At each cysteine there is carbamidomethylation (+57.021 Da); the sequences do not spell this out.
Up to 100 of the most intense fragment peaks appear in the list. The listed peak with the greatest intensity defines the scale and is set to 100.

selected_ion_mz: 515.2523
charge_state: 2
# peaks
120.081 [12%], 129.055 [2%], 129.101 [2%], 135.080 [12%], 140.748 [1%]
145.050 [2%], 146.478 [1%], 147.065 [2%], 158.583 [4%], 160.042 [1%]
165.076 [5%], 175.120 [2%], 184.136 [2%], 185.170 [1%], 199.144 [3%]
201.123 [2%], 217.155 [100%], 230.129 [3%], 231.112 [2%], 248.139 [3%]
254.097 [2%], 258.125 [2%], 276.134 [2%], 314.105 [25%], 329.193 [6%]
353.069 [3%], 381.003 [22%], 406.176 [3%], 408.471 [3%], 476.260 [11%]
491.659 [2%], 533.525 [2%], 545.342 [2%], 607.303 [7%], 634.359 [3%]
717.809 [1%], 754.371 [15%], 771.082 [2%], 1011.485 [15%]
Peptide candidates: {"QFFMFGPR": "confident"}
Elemental formula: C50H68N12O10S | Theoretical neutral mass: 1028.4902 Da | Precursor error: -0.2 ppm | Bond coverage: 5 of 7 | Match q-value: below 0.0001 | Source protein: Alpha-2-macroglobulin (yfhM, P76578) | Protein's organism: Escherichia coli | Residues the ladder does not order: Q1-F2, G6-P7
Interpreted peaks:
imm. F: 120.081
y1: 175.120
a2: 248.139
b2-H2O: 258.125
b2: 276.134
y3: 329.193
b3-NH3: 406.176
y4: 476.260
y5: 607.303
y6: 754.371

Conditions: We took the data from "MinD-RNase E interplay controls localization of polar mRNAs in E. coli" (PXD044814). The sample was obtained from Escherichia coli. Sample conditions: strain: chi1488 (minicell-producing); material: minicells (cell poles); extract: anti-GFP pull-down of MS2-GFP-bound RNA, on-bead tryptic digest. Proteolysis was carried out with trypsin. The peptides were measured on Q Exactive Plus. The software merged each recognised isotope cluster into one peak at charge 1.